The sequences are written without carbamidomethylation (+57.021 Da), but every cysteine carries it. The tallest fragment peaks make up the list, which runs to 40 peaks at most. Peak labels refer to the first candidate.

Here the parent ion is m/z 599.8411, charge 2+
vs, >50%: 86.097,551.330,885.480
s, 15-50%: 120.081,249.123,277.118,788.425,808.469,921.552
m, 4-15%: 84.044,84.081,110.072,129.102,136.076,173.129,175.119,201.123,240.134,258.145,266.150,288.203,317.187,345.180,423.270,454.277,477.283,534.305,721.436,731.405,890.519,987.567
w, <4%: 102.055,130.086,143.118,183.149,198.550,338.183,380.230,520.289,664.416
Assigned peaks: E-H2O immonium 84.04 | L/I immonium 86.10 | E immonium 102.06 | a2+ 173.13 | y1+ 175.12 | b2+ 201.12 | y2+ 288.20 | y6+ 731.41 | y7+ 788.43 | y8+ 885.48
Likeliest peptide: LSLPGSNLEIR
Match probability: 99%
Elemental formula: C52H91N15O17
Theoretical neutral mass: 1197.6717 Da
Precursor error: -3.4 ppm
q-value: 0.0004
Taxon: Schistosoma mansoni
Precursor neutral mass: 1197.668 Da
Order not shown by the fragments: L1-S2, S6-E9

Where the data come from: Taxonomy: Schistosoma mansoni. Conditions of this sample: material: esophageal fragment; time: adult, 45 days after mouse infection. Enzymatic digestion was performed using trypsin.